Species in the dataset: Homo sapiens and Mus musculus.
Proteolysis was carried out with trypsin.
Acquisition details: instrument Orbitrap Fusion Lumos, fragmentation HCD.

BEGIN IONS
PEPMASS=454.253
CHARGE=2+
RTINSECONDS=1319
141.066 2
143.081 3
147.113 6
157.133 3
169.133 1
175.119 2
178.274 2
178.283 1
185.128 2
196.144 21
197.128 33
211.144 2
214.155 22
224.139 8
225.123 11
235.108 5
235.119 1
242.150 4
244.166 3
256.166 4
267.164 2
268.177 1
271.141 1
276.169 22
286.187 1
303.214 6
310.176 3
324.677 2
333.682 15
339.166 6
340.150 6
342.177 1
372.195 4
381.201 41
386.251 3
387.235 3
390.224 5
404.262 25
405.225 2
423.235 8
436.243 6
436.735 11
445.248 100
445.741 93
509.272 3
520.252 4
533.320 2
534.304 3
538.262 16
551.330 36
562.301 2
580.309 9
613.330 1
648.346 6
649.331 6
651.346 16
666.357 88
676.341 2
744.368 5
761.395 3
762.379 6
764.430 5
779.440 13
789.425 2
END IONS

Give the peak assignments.
445.248 [precursor-H2O++]; 445.741 [precursor-NH3++]; 666.357 [y5+]; 381.201 [b6++]; 551.330 [y4+]; 404.262 [y3+]; 214.155 [a2+]; 276.169 [y4++]; 333.682 [y5++]; 779.440 [y6+]; 225.123 [b2-NH3+]; 224.139 [b2-H2O+]; 340.150 [b3-NH3+]; 649.331 [y5-NH3+]; 339.166 [b3-H2O+]; 147.113 [y1+]; 303.214 [y2+]; 648.346 [y5-H2O+]; 390.224 [y6++]; 744.368 [b6-NH3+]; 372.195 [b6-H2O++]; 242.150 [b2+]; 520.252 [int DFTR]; 387.235 [y3-NH3+]; 386.251 [y3-H2O+]; 534.304 [y4-NH3+]; 761.395 [b6+]; 533.320 [y4-H2O+]; 267.164 [y4-H2O++]; 405.225 [int FTR]; 324.677 [y5-H2O++]; 286.187 [y2-NH3+]

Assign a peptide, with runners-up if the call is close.
QLDFTRK, 99%